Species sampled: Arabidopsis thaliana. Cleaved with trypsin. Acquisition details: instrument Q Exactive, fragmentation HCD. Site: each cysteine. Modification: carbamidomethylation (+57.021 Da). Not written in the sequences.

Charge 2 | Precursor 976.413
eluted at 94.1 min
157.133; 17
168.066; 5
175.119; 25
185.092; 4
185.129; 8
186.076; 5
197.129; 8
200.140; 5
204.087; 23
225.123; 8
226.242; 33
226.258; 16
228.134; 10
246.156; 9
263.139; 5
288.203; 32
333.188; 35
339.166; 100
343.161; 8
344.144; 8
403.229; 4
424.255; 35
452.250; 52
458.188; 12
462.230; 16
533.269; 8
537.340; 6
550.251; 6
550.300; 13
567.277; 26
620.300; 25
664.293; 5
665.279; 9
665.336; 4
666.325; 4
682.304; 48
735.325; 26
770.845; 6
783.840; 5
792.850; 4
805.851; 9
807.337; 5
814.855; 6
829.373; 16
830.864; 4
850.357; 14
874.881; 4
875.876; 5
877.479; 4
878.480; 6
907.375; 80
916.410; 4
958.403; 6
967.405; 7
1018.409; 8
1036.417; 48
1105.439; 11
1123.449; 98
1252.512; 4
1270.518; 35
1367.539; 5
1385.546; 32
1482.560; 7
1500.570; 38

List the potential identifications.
{"(-17.03)-QLNLDDFSEGDDSAESAR": 0.99}

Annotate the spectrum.
175.119 -> y1; 197.129 -> a2; 200.140 -> internal-LN-CO; 225.123 -> b2; 228.134 -> internal-LN; 246.156 -> y2; 333.188 -> y3; 339.166 -> b3; 343.161 -> internal-NLD; 344.144 -> internal-LDD; 424.255 -> a4; 452.250 -> b4; 458.188 -> internal-NLDD; 462.230 -> y4; 533.269 -> y5; 550.251 -> b5-NH3; 567.277 -> b5; 620.300 -> y6; 664.293 -> b6-H2O; 665.279 -> b6-NH3; 682.304 -> b6; 735.325 -> y7; 807.337 -> y15^2; 829.373 -> b7; 850.357 -> y8; 907.375 -> y9; 916.410 -> b8; 967.405 -> parent-H2O^2; 1018.409 -> y10-H2O; 1036.417 -> y10; 1105.439 -> y11-H2O; 1123.449 -> y11; 1252.512 -> y12-H2O; 1270.518 -> y12; 1367.539 -> y13-H2O; 1385.546 -> y13; 1482.560 -> y14-H2O; 1500.570 -> y14

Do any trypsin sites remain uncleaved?
None were missed.

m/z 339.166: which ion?
Peak m/z 339.166 -> b3: the first 3 residues (QLN), charge 1+.

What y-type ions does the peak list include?
y1, y2, y3, y4, y5, y6, y7, y8, y9, y10, y11, y12, y13, y14 and y15.

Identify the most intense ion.
At m/z 339.166: b3, corresponding to the first 3 residues (QLN), charge 1+.